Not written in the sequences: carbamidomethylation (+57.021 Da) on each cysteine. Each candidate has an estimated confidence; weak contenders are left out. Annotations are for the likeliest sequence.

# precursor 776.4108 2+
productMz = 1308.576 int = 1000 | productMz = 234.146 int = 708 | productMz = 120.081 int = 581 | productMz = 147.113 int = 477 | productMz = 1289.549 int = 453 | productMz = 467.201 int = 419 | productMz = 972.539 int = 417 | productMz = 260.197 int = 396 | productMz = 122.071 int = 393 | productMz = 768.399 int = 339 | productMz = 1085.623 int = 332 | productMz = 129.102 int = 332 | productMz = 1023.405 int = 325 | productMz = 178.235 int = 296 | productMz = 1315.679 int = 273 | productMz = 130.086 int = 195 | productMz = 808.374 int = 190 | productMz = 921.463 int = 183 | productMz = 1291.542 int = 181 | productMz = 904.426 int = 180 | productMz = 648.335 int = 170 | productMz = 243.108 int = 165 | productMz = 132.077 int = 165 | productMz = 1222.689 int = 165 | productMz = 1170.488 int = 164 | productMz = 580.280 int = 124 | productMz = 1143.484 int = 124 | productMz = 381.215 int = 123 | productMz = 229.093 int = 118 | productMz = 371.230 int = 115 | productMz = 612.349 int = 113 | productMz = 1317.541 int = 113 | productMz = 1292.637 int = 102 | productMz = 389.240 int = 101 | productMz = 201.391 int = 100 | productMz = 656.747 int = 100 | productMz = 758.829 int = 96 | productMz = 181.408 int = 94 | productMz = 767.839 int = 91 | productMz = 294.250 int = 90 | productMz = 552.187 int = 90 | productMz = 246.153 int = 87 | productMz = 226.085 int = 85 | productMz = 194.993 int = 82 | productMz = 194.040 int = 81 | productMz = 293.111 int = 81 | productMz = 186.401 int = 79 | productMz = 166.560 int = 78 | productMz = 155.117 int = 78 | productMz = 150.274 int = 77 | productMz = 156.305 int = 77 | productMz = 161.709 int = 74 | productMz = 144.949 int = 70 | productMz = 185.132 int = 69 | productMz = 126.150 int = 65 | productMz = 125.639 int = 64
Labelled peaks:
129.102 y1-18
130.086 y1-17
147.113 y1
229.093 b2
260.197 y2
371.230 y3-18
389.240 y3
467.201 b4
580.280 b5
808.374 b7
904.426 b8-17
921.463 b8
972.539 y8
1085.623 y9
1222.689 y10
1292.637 b11
Assignment: NNTHLNNIIEELK (high, 99%)
Modified residues: none; Formula: C66H110N20O23; Calculated monoisotopic mass: 1550.8053 Da; Mass error: +1.1 ppm; Cleavages seen: 9 of 12; Observed mass: 1550.807 Da

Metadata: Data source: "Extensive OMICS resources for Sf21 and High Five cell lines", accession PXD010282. Species in the dataset: Spodoptera frugiperda and Trichoplusia ni. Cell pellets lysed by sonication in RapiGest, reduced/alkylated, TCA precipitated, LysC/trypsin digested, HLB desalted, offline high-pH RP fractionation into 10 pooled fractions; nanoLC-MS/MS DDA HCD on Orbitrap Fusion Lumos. The sample: strain: High Five; material: cells; extract: tryptic peptides, high pH reversed-phase prefractionated; method: MaxQuant Andromeda peak list, HCD FTMS. Proteins were digested with trypsin. The software merged each recognised isotope cluster into one peak at charge 1.